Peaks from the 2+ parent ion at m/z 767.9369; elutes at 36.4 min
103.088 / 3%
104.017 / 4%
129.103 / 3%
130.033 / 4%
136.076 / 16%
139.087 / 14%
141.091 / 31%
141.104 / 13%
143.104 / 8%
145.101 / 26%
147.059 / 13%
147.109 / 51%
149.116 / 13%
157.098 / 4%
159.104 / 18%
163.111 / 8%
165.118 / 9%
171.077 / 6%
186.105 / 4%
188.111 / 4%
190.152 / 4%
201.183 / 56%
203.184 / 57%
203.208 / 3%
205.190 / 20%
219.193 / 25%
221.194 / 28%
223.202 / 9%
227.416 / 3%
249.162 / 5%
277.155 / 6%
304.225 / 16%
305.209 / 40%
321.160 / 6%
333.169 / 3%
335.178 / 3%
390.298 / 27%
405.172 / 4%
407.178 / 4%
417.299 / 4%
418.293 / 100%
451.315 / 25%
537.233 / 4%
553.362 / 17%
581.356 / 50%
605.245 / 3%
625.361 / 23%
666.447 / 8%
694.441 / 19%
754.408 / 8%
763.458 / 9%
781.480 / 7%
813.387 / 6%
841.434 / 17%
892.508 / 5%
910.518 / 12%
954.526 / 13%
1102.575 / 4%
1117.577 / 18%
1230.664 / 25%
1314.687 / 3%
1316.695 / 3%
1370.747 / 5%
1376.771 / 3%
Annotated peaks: 451.315 y1 | 625.361 y2 | 754.408 y3 | 841.434 y4 | 954.526 y5 | 1117.577 y6 | 418.293 b1 | 581.356 b2 | 694.441 b3 | 781.480 b4 | 910.518 b5 | 763.458 b4-18 | 892.508 b5-18 | 390.298 a1 | 553.362 a2 | 666.447 a3 | 136.076 immonium Y | 305.209 intact tag
First choice: [iTRAQ8plex]-IYLSEC[Propionamide]K[iTRAQ8plex]
Certainty: 90%
Lower-ranked matches: none close
Modified residues: an iTRAQ 8-plex tag on the N-terminus, propionamide on C6 and an iTRAQ 8-plex tag on K7; Mass error: -6.1 ppm; Share of listed intensity explained: 43%; Bond coverage: 6 of 6; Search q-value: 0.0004; Source protein: Plasminogen (PLG, A0A452E7A0); Protein positions: 105-111

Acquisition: The sample was taken from Capra hircus. The proteins had been digested by trypsin. For these measurements the instrument was Q Exactive HF.